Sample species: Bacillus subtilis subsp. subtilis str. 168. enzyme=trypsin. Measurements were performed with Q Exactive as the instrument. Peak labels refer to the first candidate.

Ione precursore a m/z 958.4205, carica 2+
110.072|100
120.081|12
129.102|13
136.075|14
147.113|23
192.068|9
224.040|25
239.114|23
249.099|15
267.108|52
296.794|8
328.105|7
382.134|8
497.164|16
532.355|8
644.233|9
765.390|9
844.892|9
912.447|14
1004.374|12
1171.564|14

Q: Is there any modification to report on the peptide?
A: None.

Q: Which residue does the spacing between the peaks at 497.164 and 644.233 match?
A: It works out to 147.069, which fits phenylalanine (F) (residue mass 147.068).

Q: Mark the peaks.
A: 147.113 [y1] | 765.390 [y6] | 912.447 [y7] | 1171.564 [y9] | 267.108 [b2] | 382.134 [b3] | 497.164 [b4] | 644.233 [b5] | 1004.374 [b8] | 129.102 [y1-H2O] | 249.099 [b2-H2O] | 239.114 [a2] | 110.072 [imm. H] | 120.081 [imm. F] | 136.075 [imm. Y]

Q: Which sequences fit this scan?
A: HEDDFTQMFYNQNVK, probability 99%

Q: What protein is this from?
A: Ribonucleoside-diphosphate reductase subunit beta (nrdF, P50621), residues 13 to 27; the same sequence is also encoded elsewhere (other genes: 2).

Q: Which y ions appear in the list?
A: y1, y6, y7 and y9.

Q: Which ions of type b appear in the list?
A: b2, b3, b4, b5 and b8.